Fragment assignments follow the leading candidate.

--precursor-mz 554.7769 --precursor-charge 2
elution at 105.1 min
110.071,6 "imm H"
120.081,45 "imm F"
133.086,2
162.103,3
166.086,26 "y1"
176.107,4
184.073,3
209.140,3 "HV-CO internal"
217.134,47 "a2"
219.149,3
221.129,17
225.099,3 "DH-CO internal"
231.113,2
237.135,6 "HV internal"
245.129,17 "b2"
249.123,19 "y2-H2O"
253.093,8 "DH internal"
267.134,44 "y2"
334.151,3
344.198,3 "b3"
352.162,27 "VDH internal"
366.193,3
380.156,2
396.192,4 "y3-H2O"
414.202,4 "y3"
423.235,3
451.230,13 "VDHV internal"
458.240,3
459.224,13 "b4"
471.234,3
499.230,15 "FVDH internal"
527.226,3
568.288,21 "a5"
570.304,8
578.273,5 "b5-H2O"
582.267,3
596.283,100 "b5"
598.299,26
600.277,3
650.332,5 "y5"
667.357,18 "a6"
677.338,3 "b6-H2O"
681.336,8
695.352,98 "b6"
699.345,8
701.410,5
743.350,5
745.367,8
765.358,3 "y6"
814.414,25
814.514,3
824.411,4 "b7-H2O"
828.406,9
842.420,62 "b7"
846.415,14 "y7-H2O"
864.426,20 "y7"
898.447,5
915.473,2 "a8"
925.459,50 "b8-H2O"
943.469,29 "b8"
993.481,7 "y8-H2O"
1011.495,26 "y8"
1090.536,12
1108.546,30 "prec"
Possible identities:
1) PFVDHVFTF	almost certain
Mods: none; Mass error: +0.3 ppm; Source protein: Ribosome biogenesis protein BRX1 homolog (BRIX1, Q8TDN6); Species: Homo sapiens; Measured neutral mass: 1107.539 Da

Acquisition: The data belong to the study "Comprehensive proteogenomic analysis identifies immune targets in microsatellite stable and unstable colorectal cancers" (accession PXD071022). Species of origin: Homo sapiens. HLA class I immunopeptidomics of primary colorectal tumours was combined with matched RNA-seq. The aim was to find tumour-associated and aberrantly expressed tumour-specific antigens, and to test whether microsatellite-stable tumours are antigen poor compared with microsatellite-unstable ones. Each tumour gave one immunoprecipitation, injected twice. Sample details: material: primary tumor tissue (sigmoid colon); clinical group: colon adenocarcinoma; extract: HLA class I peptides (W6/32 immunoprecipitation). No protease digestion was performed before the peptides were measured. What were the spectra measured on? Orbitrap Ascend.